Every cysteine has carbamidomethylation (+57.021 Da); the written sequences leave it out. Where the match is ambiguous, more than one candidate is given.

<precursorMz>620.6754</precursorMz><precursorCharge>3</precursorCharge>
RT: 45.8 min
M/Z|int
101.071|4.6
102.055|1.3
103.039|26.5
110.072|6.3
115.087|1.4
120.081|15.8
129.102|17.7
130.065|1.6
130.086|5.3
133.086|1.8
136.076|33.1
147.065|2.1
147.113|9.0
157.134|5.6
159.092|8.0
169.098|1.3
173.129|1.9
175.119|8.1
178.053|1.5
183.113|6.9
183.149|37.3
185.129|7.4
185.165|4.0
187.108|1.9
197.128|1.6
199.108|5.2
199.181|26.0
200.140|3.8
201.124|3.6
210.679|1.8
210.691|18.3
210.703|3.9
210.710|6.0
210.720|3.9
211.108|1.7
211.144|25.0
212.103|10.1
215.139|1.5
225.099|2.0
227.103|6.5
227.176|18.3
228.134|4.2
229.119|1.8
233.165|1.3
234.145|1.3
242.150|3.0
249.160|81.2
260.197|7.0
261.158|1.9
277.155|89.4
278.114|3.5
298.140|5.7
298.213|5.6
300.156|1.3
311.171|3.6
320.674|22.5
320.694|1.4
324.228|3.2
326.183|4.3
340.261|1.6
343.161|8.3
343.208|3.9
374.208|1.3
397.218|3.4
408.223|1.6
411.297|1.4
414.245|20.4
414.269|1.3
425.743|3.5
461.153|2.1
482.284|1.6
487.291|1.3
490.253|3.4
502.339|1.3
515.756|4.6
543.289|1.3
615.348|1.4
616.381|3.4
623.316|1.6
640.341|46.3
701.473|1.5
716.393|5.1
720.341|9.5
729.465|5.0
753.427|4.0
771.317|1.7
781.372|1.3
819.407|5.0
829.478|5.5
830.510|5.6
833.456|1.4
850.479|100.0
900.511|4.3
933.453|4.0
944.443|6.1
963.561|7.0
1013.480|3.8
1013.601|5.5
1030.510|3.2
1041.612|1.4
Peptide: KLFIGGLTPNVTEDDLK
ID confidence: 90%
Other possibilities: nothing close
Molecular formula: C84H138N20O27; Calculated monoisotopic mass: 1859.0040 Da; Precursor mass error: +0.2 ppm; Cleavages seen: 10 of 16
Peak assignments:
imm. E	102.055
imm. F	120.081
y1-18	129.102
y1-17	130.086
y1	147.113
y2	260.197
y4	490.253
b4	502.339
y9^2	515.756
b6	616.381
a7	701.473
y6	720.341
b7	729.465
y7	819.407
b8	830.510
y8	933.453
y9-17	1013.480
y9	1030.510
b10	1041.612

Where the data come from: The biological source of the sample is Macrostomum lignano. The sample: strain: DV1; material: tail tissue; extract: deglycosylated. The digestion used trypsin. Mass spectrometer Q Exactive, fragmentation HCD.